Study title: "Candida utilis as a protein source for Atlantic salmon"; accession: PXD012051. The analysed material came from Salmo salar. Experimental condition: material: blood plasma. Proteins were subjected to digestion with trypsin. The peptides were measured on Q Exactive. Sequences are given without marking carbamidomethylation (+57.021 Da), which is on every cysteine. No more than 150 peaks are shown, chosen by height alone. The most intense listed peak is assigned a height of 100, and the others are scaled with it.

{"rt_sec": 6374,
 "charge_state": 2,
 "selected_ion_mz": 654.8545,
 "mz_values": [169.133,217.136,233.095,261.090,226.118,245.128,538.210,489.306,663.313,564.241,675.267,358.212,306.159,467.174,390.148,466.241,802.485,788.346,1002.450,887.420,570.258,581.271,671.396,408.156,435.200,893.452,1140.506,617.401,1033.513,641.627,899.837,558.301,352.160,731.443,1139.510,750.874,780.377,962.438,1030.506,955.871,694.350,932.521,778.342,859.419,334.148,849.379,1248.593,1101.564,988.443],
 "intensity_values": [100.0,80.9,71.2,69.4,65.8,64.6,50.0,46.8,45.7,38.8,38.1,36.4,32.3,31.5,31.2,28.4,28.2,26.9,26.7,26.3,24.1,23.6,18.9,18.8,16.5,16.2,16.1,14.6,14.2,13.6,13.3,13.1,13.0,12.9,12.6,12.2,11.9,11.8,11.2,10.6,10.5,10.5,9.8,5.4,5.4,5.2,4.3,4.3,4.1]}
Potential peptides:
1. EMFVANKPFLL, 99%
Chemical formula: C63H97N13O15S
Error: -0.3 ppm
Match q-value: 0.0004
Protein's organism: Salmo salar
Observed mass: 1307.694 Da
Peak identities: 233.095 [a2] | 261.090 [b2] | 358.212 [internal-PFL] | 390.148 [b3-H2O] | 408.156 [b3] | 489.306 [y4] | 617.401 [y5] | 731.443 [y6] | 802.485 [y7]